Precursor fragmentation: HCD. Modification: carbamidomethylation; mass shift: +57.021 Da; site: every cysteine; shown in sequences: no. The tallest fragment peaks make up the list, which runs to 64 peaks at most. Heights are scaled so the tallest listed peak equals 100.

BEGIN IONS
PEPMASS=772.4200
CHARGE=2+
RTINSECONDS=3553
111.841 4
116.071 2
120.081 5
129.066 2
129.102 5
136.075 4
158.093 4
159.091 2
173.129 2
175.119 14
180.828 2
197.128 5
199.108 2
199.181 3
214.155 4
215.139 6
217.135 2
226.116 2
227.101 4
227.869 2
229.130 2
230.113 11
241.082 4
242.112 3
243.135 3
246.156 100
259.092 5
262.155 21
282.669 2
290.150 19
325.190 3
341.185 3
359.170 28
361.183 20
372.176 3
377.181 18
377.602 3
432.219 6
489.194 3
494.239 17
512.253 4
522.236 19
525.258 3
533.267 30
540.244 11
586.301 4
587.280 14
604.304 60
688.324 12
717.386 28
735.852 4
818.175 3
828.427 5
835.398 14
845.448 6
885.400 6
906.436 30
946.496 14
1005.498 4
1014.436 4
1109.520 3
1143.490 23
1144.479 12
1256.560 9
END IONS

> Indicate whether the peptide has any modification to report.
No reportable modification.

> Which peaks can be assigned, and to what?
158.093	y1-NH3+
175.119	y1+
215.139	a2+
229.130	y2-NH3+
230.113	internal TQ
241.082	internal EE-H2O
243.135	b2+
246.156	y2+
259.092	internal EE
361.183	y3+
372.176	b3+
432.219	y4+
533.267	y5+
587.280	y6-NH3+
604.304	y6+
717.386	y7+
828.427	y8-NH3+
845.448	y8+
946.496	y9+

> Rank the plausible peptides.
1. LEEILTQLATADAR, high

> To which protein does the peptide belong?
Dipeptidyl peptidase 3 (DPP3, Q9NY33), residues 711 to 724.

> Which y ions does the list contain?
y1, y2, y3, y4, y5, y6, y7, y8 and y9.

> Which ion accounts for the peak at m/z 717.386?
The ion at m/z 717.386 is y7+, corresponding to the last 7 residues (LATADAR), charge 1+.